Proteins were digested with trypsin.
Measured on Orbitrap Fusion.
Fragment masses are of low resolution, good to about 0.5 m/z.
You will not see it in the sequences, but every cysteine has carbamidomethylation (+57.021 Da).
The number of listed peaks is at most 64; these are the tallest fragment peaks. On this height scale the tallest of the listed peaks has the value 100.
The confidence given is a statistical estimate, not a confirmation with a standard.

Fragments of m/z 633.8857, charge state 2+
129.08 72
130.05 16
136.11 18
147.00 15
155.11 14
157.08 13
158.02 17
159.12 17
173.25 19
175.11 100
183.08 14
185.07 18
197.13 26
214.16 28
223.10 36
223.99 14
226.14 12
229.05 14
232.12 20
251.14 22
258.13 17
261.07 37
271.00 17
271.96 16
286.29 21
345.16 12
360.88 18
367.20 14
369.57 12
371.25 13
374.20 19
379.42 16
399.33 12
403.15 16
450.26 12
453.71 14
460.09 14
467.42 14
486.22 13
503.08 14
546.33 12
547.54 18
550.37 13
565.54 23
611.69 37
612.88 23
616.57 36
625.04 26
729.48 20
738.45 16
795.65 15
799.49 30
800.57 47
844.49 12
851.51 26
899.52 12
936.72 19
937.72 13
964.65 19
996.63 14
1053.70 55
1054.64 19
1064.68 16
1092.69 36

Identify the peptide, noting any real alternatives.
GRGPVATVLIQR 99%

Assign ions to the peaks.
y1 at 175.11; y10 at 1053.70; y7 at 800.57; b11 at 1092.69; b2 at 214.16; precursor-H2O²⁺ at 625.04; b2-NH3 at 197.13; b9 at 851.51; y6 at 729.48; b10 at 964.65; y10 13C at 1054.64; b8 at 738.45; a11 at 1064.68; y9 at 996.63; b5 at 467.42; y1-H2O at 157.08; b5-NH3 at 450.26; y8 at 899.52

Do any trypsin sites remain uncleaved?
1 in total, after R2.

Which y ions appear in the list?
y1, y6, y7, y8, y9 and y10.

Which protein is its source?
Translation initiation factor IF-2 (infB, I7FJV9), residues 623 to 634.

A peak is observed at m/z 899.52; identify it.
m/z 899.52 = y8; the last 8 residues (VATVLIQR), charge 1+.